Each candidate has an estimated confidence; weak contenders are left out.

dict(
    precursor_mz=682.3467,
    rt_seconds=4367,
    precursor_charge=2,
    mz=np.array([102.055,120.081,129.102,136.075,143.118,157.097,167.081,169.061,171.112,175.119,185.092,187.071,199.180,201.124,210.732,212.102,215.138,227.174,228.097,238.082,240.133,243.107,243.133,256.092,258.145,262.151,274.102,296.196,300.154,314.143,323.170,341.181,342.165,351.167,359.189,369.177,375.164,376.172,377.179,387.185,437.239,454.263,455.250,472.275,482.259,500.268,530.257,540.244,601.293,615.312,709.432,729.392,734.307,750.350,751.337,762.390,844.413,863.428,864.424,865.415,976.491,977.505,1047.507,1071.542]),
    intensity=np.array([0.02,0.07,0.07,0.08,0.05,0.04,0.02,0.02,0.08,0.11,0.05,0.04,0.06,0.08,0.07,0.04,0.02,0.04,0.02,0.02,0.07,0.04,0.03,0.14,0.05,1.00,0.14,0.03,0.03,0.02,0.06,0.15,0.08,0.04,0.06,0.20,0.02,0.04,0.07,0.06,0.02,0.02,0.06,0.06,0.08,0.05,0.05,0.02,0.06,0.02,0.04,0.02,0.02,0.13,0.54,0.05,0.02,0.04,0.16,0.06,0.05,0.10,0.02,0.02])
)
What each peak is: 175.119 is y1 +R | 262.151 is y2 +S | 377.179 is y3 +N(+0.98) | 540.244 is y4 +Y | 751.337 is y6 +PN | 376.172 is y6++ | 864.424 is y7 +L | 977.505 is y8 +L | 187.071 is b2 +EG | 274.102 is b3 +S | 387.185 is b4 +L | 500.268 is b5 +L | 734.307 is y6-NH3 | 169.061 is b2-H2O | 256.092 is b3-H2O | 369.177 is b4-H2O | 482.259 is b5-H2O | 102.055 is a1 | 359.189 is a4 | 472.275 is a5 | 199.180 is int LL-CO | 201.124 is int SL | 212.102 is int PN | 227.174 is int LL | 240.133 is int GSL-H2O | 258.145 is int GSL | 375.164 is int PNY | 136.075 is Imm-Y
Assignment: EGSLLLPNYN(+0.98)SR
Match confidence: 99%
Observed mass: 1362.679 Da

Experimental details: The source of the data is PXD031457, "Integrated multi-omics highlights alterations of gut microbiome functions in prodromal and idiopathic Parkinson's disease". Sample conditions: organism: human gut metagenome; material: feces. Protease: trypsin. Instrument: Q Exactive HF.